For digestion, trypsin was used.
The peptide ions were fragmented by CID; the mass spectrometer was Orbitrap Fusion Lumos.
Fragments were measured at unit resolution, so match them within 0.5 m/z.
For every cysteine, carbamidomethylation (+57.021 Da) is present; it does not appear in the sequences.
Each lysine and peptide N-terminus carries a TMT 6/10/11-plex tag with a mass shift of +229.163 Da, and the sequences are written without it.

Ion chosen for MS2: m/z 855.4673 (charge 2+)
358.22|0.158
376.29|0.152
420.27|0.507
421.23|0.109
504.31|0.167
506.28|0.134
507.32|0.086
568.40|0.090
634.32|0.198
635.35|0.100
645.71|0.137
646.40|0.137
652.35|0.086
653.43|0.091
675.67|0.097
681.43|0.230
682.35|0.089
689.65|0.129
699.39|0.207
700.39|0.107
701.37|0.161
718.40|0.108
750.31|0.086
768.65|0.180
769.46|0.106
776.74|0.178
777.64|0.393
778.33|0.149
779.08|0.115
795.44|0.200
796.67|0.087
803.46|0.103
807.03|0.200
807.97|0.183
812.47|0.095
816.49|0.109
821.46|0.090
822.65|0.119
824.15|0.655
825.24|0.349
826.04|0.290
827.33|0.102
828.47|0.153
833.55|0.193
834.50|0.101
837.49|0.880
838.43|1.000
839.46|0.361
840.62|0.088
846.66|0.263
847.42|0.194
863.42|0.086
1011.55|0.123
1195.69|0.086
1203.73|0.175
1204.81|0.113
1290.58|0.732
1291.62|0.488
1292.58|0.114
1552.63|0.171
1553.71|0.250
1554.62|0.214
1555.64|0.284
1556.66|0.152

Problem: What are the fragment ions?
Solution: 420.27 y4, 750.31 y7, 863.42 y8, 718.40 b2, 1290.58 b7, 701.37 b2-NH3, 846.66 p-H2O^2, 421.23 y4+i, 1291.62 b7+i

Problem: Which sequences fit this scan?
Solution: MKELSQDSTGR, 99%